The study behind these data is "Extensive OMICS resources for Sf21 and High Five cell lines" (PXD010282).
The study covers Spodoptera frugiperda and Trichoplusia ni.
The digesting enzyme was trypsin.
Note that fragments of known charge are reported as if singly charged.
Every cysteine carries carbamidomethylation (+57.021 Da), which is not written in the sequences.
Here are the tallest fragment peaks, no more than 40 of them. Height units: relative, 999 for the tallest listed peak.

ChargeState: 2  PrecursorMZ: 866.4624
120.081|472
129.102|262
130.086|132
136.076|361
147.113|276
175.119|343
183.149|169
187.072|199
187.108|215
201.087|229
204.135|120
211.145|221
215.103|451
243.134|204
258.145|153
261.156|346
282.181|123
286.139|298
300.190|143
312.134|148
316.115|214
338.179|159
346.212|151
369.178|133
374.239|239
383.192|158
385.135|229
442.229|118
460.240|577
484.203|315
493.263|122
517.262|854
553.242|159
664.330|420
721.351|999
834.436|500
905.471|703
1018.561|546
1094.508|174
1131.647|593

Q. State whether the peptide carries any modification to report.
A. Negative.

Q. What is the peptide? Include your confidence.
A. VDAESVLLALGFGPSEK 0.99

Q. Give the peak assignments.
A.
immonium F 120.08
y1-H2O 129.10
y1-NH3 130.09
y1 147.11
int. DA 187.07
a2 187.11
int. AE 201.09
b2 215.10
a3 258.15
int. SVL-H2O 282.18
b3 286.14
int. SVL 300.19
int. DAE 316.12
y4-H2O 442.23
y4 460.24
b5-H2O 484.20
y5 517.26
y6 664.33
y7 721.35
y8 834.44
y9 905.47
y10 1018.56
y11 1131.65

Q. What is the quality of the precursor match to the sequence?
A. Error in ppm: +0.7 (calculated m/z 866.4618).

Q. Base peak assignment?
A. The peak at m/z 721.351 comes from y7, that is, the last 7 residues (GFGPSEK), charge 1+.